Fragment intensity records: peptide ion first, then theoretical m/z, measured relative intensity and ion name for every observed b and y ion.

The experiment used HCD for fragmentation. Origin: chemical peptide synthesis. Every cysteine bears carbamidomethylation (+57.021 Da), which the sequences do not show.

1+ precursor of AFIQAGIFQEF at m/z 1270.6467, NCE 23
701.398  999 [b7], 1105.568  677 [b10], 848.466  546 [b8], 976.525  428 [b9], 588.314  370 [b6],
811.398  360 [y7], 939.457  231 [y8], 740.361  214 [y6], 531.293  159 [b5], 460.255  135 [b4],
1052.541  116 [y9], 570.256  106 [y4], 423.187  60 [y3], 332.197  25 [b3], 219.113  10 [b2],
295.129  6 [y2], 166.086  4 [y1]

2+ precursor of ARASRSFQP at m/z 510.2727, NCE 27
452.741  999 [b8++], 792.400  719 [y7], 116.071  618 [y1], 388.712  429 [b7++], 228.146  144 [b2]

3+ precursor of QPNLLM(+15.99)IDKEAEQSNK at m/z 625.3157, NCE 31
711.351  999 [y12++], 654.809  786 [y11++], 805.369  496 [y7], 676.326  490 [y6], 824.914  351 [y14++],
348.188  332 [y3], 767.893  290 [y13++], 605.289  260 [y5], 226.119  236 [b2], 581.291  208 [y10++],
147.113  197 [y1], 467.235  189 [y8++], 933.464  187 [y8], 476.246  178 [y4], 261.156  174 [y2],
1161.575  166 [y10], 524.749  126 [y9++], 873.441  31 [y15++]

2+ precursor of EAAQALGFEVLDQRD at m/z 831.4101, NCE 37
418.204  999 [y3], 1078.516  436 [y9], 201.087  212 [b2], 1191.600  200 [y10], 1262.638  163 [y11],
745.384  123 [y6], 400.183  119 [b4], 272.124  103 [b3], 533.231  100 [y4], 874.427  100 [y7],
646.315  94 [y5], 1021.495  91 [y8], 471.220  79 [b5], 290.146  69 [y2], 1390.696  19 [y12],
1461.733  12 [y13], 584.304  8 [b6], 641.325  7 [b7], 1129.589  6 [b11], 1244.616  4 [b12],
134.045  3 [y1], 596.304  3 [y10++]

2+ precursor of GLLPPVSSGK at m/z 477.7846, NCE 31
671.372  999 [y7], 336.190  535 [y7++], 574.320  268 [y6], 171.113  175 [b2], 784.456  65 [y8],
284.197  60 [b3], 378.198  43 [y4], 287.663  37 [y6++], 392.732  33 [y8++], 147.113  31 [y1],
477.267  24 [y5], 478.302  16 [b5], 291.166  10 [y3], 204.134  5 [y2], 808.456  4 [b9]

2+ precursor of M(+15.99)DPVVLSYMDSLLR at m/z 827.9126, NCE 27
1097.566  999 [y9], 984.482  788 [y8], 696.881  578 [y12++], 1196.634  520 [y10], 558.259  417 [b5],
459.191  332 [b4], 1392.755  317 [y12], 263.070  279 [b2], 897.450  261 [y7], 671.343  214 [b6],
734.387  135 [y6], 360.122  83 [b3], 603.346  71 [y5], 175.119  67 [y1], 1295.703  63 [y11],
488.319  57 [y4], 758.375  49 [b7], 288.203  31 [y2], 921.439  21 [b8], 1507.782  17 [y13]

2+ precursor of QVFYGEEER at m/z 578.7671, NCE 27
619.268  999 [y5], 929.400  779 [y7], 782.332  480 [y6], 228.134  332 [b2], 391.669  160 [y6++],
465.204  157 [y7++], 304.162  140 [y2], 433.204  115 [y3], 375.203  104 [b3], 562.247  100 [y4],
175.119  69 [y1], 1028.468  38 [y8], 538.266  10 [b4], 514.738  3 [y8++], 595.287  2 [b5],
724.330  2 [b6], 982.415  1 [b8]

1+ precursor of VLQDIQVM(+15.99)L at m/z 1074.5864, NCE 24
796.456  999 [b7], 697.388  640 [b6], 506.264  450 [y4], 943.492  425 [b8], 569.329  316 [b5],
456.245  252 [b4], 862.434  124 [y7], 619.348  90 [y5], 734.375  60 [y6], 378.206  58 [y3],
279.137  51 [y2], 341.218  51 [b3], 975.518  13 [y8], 213.160  5 [b2]

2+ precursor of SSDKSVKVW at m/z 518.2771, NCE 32
205.097  999 [y1], 831.457  474 [b8], 604.294  456 [b6], 304.166  373 [y2], 416.232  372 [b8++],
732.389  356 [b7], 618.361  252 [y5], 505.225  209 [b5], 418.193  198 [b4], 474.761  169 [y8++],
175.071  159 [b2], 432.261  155 [y3], 431.245  146 [y7++], 746.456  119 [y6], 861.483  112 [y7],
373.732  86 [y6++], 531.329  68 [y4], 290.098  64 [b3], 366.698  62 [b7++], 948.515  14 [y8]

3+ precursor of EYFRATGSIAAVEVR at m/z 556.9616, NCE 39
644.373  999 [y6], 573.336  932 [y5], 175.119  897 [y1], 274.187  771 [y2], 502.298  611 [y4],
912.421  477 [b8], 403.230  386 [y3], 688.886  106 [y13++], 757.457  77 [y7], 1025.505  76 [b9],
825.389  75 [b7], 596.283  60 [b4], 293.113  43 [b2], 770.418  42 [y14++], 844.489  38 [y8],
251.653  36 [y4++], 901.510  30 [y9], 1096.542  25 [b10], 667.320  24 [b5], 615.352  17 [y12++]